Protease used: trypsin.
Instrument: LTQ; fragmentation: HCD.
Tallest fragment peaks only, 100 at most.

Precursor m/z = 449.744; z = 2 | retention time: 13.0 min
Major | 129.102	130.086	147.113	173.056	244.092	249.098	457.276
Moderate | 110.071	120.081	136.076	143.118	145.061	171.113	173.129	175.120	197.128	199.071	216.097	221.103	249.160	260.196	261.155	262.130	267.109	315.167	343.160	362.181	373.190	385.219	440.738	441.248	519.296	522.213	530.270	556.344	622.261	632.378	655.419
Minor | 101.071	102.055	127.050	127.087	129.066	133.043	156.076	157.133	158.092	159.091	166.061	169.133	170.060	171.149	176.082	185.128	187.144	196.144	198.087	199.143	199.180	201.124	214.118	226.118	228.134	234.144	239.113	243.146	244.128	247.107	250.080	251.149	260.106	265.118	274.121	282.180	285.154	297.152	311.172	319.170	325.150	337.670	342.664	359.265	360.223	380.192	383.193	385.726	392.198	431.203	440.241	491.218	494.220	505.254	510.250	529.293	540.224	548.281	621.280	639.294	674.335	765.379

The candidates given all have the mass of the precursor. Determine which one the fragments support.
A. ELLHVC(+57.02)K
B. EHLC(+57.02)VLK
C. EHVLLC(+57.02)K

B - EHLC(+57.02)VLK. b and y ions that find a matching peak: 2 for A, 10 for B and 4 for C.

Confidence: 0.99
Ion assignments: 102.06 (a1), 110.07 (immonium H), 129.10 (y1-H2O), 130.09 (y1-NH3), 133.04 (immonium C(cam)), 147.11 (y1), 239.11 (a2), 249.10 (b2-H2O), 260.20 (y2), 267.11 (b2), 359.27 (y3), 362.18 (b3-H2O), 373.19 (internal LC(+57.02)V), 380.19 (b3), 385.22 (y6 2+), 440.74 (precursor-H2O 2+), 510.25 (internal HLC(+57.02)V), 519.30 (y4), 522.21 (b4-H2O), 540.22 (b4), 621.28 (b5-H2O), 632.38 (y5), 639.29 (b5)